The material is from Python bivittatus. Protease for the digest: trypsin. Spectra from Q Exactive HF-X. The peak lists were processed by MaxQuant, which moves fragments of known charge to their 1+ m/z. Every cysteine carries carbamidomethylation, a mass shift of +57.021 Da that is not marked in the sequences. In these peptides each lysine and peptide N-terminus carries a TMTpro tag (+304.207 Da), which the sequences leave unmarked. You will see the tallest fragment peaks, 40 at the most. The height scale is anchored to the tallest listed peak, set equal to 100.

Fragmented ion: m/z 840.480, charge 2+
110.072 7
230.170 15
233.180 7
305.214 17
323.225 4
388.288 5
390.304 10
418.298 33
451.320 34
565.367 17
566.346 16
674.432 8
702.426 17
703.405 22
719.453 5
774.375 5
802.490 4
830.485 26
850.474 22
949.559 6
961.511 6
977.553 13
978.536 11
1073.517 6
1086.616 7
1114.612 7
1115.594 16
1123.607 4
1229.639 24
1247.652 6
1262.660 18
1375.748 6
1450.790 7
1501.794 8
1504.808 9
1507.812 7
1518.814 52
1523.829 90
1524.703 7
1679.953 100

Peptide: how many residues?
A total of 8 residues.

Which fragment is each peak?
{"y1 +K": 451.320, "y2 +D": 566.346, "y3 +H": 703.405, "y4 +F": 850.474, "y5 +Q": 978.536, "y6 +H": 1115.594, "y7 +F": 1262.660, "b1 +L": 418.298, "b2 +F": 565.367, "b3 +H": 702.426, "b4 +Q": 830.485, "b5 +F": 977.553, "b6 +H": 1114.612, "b7 +D": 1229.639, "y5-NH3": 961.511, "a1": 390.304, "a3": 674.432, "a4": 802.490, "a5": 949.559, "a6": 1086.616, "p": 1679.953, "immonium H": 110.072, "intact tag": 305.214}

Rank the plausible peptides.
LFHQFHDK
Probability correct: 0.99
Competing matches: none found

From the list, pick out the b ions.
b1, b2, b3, b4, b5, b6 and b7.

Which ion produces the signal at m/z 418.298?
You are looking at b1 at m/z 418.298, which corresponds to the first residue (L), charge 1+.